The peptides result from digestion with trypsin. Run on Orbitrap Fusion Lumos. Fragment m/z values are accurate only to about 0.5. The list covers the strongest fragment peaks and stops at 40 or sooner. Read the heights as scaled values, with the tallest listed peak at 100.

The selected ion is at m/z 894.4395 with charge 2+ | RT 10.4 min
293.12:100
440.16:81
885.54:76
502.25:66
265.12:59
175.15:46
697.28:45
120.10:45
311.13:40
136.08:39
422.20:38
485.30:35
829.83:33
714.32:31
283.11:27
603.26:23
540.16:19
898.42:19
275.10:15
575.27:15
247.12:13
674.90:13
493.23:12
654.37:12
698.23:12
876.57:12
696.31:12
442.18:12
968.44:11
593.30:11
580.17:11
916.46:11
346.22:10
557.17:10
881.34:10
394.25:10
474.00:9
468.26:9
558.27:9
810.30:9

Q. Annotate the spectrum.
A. y1 +R 175.15, y4 +NGR 502.25, y6 +PD 714.32, y8 +AI 898.42, y9++ +S 493.23, y11++ +IS 593.30, y12++ +Y 674.90, y14++ +YF 829.83, b2 +EY 293.12, b3 +F 440.16, b4 +Y 603.26, y6-H2O 696.31, y6-NH3 697.28, y9-NH3 968.44, b2-H2O 275.10, b3-H2O 422.20, a2 265.12, a4 575.27, precursor-H2O++ 885.54, imm F 120.10, imm Y 136.08

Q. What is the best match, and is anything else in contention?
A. EYFYISSAIPDNGRR
Est. probability: 99%
Alternatives: none close

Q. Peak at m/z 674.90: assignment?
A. Identity of m/z 674.90: y12++ - the last 12 residues (YISSAIPDNGRR), charge 2+.

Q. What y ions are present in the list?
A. y1, y4, y6, y8, y9, y11, y12 and y14.

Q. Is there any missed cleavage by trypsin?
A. Count: 1. Location: after R14.